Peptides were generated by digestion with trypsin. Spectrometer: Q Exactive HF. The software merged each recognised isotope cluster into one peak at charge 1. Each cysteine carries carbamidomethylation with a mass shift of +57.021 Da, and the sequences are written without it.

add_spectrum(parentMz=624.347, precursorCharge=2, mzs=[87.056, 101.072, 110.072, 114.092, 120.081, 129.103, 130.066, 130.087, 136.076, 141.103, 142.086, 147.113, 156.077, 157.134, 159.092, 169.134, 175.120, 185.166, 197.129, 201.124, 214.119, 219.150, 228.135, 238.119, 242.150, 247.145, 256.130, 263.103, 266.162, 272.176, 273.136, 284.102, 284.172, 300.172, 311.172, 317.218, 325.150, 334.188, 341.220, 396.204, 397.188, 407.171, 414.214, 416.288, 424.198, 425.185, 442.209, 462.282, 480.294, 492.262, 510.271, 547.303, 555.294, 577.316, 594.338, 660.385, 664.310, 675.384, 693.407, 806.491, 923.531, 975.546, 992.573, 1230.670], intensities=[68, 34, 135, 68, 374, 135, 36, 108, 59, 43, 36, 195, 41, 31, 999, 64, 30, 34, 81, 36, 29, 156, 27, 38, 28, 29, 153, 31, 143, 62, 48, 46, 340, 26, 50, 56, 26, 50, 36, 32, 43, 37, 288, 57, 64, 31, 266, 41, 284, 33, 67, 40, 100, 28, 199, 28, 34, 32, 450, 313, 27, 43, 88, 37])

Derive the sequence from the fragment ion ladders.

Precursor m/z = 624.347, charge = 2+, neutral mass = 1246.679 Da.

y ladder, read from the C-terminal end, beginning with water plus a proton (19.018):
y1 147.113: +128.095 = K
y2 284.172: +137.059 = H
y4 480.294: +196.122 = perhaps P + V (order unknown)
y5 594.338: +114.044 = N
y6 693.407: +99.069 = V
y7 806.491: +113.084 = L/I
y8 992.573: +186.082 = W
Remainder from the last y ion to MH+: 255.11 = unidentified residues

Starting from a proton (1.007), the b series reads from the N-terminus:
b1 142.086: +141.079 = L/I with the terminal +27.99
b2 256.130: +114.044 = N
b3 442.209: +186.079 = W
b4 555.294: +113.085 = L/I

That gives (+27.99)-LNWLVN[196.122]HK; these steps do not settle the rest. Mass does not tell L from I, so L stands for either.

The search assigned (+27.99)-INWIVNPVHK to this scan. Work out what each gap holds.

The gap of 196.122 is PV, calculated 196.121.
Peptide mass: 1246.682 Da (calculated).

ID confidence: probable, 85%
What each peak is:
* 147.113 = y1
* 284.172 = y2
* 480.294 = y4
* 594.338 = y5
* 693.407 = y6
* 806.491 = y7
* 992.573 = y8
* 142.086 = b1
* 256.130 = b2
* 442.209 = b3
* 555.294 = b4
* 129.103 = y1-H2O
* 130.087 = y1-NH3
* 266.162 = y2-H2O
* 462.282 = y4-H2O
* 577.316 = y5-NH3
* 975.546 = y8-NH3
* 238.119 = b2-H2O
* 424.198 = b3-H2O
* 425.185 = b3-NH3
* 114.092 = a1
* 228.135 = a2
* 414.214 = a3
* 169.134 = int PV-CO
* 197.129 = int PV
* 214.119 = int VN
* 272.176 = int WI-CO
* 300.172 = int WI
* 311.172 = int VNP
* 334.188 = int PVH
* 87.056 = imm N
* 110.072 = imm H
* 159.092 = imm W